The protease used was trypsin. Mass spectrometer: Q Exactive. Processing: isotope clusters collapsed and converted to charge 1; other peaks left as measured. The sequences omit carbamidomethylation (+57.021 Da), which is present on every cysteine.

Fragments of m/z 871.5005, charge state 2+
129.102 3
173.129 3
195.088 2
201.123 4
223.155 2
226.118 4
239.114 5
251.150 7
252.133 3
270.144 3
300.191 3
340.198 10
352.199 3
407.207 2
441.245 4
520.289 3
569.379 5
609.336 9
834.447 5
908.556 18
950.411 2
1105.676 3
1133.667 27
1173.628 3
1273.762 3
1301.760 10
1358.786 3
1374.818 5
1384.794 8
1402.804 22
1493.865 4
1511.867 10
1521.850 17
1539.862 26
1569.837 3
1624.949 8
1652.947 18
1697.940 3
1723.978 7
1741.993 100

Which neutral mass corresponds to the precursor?
1740.986 Da, obtained as 2 × (m/z − 1.00728).

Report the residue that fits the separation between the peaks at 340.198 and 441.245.
Observed difference: 101.047. Matching residue: threonine (T). Residue mass: 101.048.

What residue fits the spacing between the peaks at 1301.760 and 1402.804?
The spacing comes out at 101.044. That corresponds to threonine (T), residue mass 101.048.

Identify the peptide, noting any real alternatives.
  SIVIRPLEPQPATHLA, almost certain

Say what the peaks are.
m/z 1741.993: prec
m/z 1133.667: b10
m/z 1539.862: b14
m/z 1402.804: b13
m/z 1652.947: b15
m/z 908.556: b8
m/z 1521.850: b14-H2O
m/z 1511.867: a14
m/z 340.198: y3
m/z 1301.760: b12
m/z 609.336: y6
m/z 1384.794: b13-H2O
m/z 1624.949: a15
m/z 251.150: int HL
m/z 834.447: y8
m/z 1374.818: a13
m/z 569.379: b5
m/z 239.114: int TH
m/z 226.118: int PQ
m/z 201.123: b2
m/z 441.245: y4
m/z 173.129: a2
m/z 1173.628: y11
m/z 1105.676: a10
m/z 300.191: b3
m/z 1273.762: a12
m/z 520.289: int PATHL
m/z 270.144: int PAT
m/z 352.199: int THL
m/z 252.133: int PAT-H2O
m/z 223.155: int HL-CO
m/z 407.207: int PATH

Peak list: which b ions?
b2, b3, b5, b8, b10, b12, b13, b14 and b15.